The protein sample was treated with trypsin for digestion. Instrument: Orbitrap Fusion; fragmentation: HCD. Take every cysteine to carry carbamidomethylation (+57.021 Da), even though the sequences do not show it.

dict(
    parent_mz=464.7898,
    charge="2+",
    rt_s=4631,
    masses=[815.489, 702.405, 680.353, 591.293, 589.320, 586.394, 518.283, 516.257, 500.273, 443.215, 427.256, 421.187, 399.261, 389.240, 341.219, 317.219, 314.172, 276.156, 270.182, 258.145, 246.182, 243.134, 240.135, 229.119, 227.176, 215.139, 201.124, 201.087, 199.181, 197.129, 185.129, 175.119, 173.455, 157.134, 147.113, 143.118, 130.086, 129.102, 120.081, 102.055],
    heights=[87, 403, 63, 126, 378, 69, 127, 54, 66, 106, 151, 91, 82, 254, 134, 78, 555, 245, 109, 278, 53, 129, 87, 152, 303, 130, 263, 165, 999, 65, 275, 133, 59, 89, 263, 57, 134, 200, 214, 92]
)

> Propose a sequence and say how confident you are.
LLIAEIEK (confidence 98%)

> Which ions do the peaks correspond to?
147.11 = y1; 276.16 = y2; 389.24 = y3; 518.28 = y4; 589.32 = y5; 702.41 = y6; 815.49 = y7; 227.18 = b2; 129.10 = y1-H2O; 130.09 = y1-NH3; 258.15 = y2-H2O; 500.27 = y4-H2O; 199.18 = a2; 157.13 = int(IA-CO); 185.13 = int(IA); 201.09 = int(AE); 215.14 = int(EI-CO); 243.13 = int(EI); 314.17 = int(IAE); 427.26 = int(LIAE); 443.22 = int(AEIE); 102.06 = imm(E)

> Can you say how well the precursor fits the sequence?
The theoretical m/z is 464.7893, which gives an error of +1.0 ppm.

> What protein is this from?
3-dehydroquinate synthase (aroB, D5REB2), residues 366 to 373.

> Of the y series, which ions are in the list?
y1, y2, y3, y4, y5, y6 and y7.

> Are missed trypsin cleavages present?
Zero.